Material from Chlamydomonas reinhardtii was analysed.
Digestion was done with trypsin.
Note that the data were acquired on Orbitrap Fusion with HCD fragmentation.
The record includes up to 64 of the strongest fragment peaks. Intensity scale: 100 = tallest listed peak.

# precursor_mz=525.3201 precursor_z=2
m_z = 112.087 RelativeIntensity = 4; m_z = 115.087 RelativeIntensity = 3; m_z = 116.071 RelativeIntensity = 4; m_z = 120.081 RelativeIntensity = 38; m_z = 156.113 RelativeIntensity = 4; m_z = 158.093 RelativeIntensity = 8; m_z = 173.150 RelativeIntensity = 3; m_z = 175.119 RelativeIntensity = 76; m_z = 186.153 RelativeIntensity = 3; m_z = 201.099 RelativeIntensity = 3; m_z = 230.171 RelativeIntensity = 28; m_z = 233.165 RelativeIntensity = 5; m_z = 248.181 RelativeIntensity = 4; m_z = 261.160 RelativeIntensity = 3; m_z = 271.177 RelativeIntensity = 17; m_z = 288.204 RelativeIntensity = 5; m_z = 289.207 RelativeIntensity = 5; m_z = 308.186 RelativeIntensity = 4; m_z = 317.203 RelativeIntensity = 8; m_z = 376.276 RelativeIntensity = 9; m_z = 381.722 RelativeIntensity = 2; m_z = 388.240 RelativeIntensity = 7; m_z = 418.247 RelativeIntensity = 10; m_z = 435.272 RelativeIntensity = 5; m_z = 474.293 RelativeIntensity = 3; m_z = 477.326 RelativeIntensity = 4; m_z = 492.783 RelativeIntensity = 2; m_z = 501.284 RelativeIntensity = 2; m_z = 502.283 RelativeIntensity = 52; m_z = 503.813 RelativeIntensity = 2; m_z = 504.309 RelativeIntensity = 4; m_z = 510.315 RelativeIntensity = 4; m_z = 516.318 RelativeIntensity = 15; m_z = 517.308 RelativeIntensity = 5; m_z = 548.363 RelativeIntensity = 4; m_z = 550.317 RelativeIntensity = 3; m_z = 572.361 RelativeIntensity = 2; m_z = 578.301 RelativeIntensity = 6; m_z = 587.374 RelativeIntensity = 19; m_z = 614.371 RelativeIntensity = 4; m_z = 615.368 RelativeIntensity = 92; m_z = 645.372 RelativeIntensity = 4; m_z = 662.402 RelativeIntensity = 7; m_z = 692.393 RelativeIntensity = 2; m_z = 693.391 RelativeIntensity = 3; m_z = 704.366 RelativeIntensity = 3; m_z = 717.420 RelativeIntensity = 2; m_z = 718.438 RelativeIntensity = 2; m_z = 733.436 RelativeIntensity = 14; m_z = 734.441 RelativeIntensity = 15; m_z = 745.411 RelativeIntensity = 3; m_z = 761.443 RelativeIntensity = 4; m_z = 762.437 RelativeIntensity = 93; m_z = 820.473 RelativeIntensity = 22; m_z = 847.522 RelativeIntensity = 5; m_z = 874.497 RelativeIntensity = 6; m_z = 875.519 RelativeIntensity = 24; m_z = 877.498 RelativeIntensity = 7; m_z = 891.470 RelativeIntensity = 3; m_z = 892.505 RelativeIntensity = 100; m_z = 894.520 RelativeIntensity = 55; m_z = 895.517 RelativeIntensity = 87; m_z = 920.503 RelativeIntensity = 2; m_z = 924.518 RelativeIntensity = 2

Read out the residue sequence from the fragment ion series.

A precursor at m/z 525.3201 with charge 2+ means a neutral mass of 1048.626 Da.

From a start of water plus a proton (19.018), the y ions read from the C-terminal end:
y1 175.119: +156.101 = R
y2 288.204: +113.085 = L/I
y3 435.272: +147.068 = F
y5 662.402: +227.130 = a gap consistent with A + R, or L/I + N, or Q + V
y6 733.436: +71.034 = A
Gap from the last y ion to MH+: 316.20 = S with the terminal +229.16

b ladder from the N-terminus, baseline proton = 1.007:
b1 317.203: +316.196 = S with the terminal +229.16
b2 388.240: +71.037 = A
b3 502.283: +114.043 = N
b4 615.368: +113.085 = L/I
b5 762.437: +147.069 = F
b6 875.519: +113.082 = L/I
Mass difference, last b ion to MH+ minus H2O: 156.10 = R

The matched peptide is [+229.1629]-SANIFIR, calculated mass 1048.623 Da. The steps do not tell L from I, so the letters chosen there are not shown by the ladders.

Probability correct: 99%
Ion assignments:
- immonium R-NH3, 112.087
- immonium F, 120.081
- y1-NH3, 158.093
- y1, 175.119
- intact tag, 230.171
- int(IF-CO), 233.165
- int(IF), 261.160
- y2-NH3, 271.177
- y2, 288.204
- a1, 289.207
- b1, 317.203
- b2, 388.240
- y3-NH3, 418.247
- y3, 435.272
- a3, 474.293
- b3, 502.283
- precursor-H2O++, 516.318
- a4, 587.374
- b4, 615.368
- y5-NH3, 645.372
- y5, 662.402
- y6, 733.436
- a5, 734.441
- b5-NH3, 745.411
- b5, 762.437
- a6, 847.522
- b6, 875.519